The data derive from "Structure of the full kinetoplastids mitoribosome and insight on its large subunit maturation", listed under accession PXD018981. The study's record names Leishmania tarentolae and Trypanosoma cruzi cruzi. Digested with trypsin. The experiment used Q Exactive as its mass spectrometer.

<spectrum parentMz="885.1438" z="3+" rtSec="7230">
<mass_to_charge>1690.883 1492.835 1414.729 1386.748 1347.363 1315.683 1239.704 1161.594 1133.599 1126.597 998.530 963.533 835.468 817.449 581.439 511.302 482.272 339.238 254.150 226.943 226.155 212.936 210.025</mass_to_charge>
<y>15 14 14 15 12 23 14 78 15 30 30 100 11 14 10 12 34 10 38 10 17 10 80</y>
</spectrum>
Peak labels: 511.302 -> y4 | 963.533 -> y8 | 482.272 -> y8²⁺ | 1126.597 -> y9 +Y | 1239.704 -> y10 +L | 1492.835 -> y13 +PGV | 835.468 -> b7 | 998.530 -> b8 +Y | 1161.594 -> b9 +Y | 1315.683 -> b11 +PG | 1414.729 -> b12 +V | 1690.883 -> b14 +LY | 1133.599 -> y19-NH3²⁺ | 817.449 -> b7-H2O | 1386.748 -> a12 | 254.150 -> PGV internal
First choice: ITRLYTSYYPGVLYPNQLVQHK
Posterior probability: 90%
Modified residues: none
Elemental formula: C125H189N31O33
Monoisotopic mass: 2652.4064 Da
Precursor error: +1.2 ppm
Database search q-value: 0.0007
Order not shown by the fragments: I1-S7, P10-G11, P15-L18, V19-K22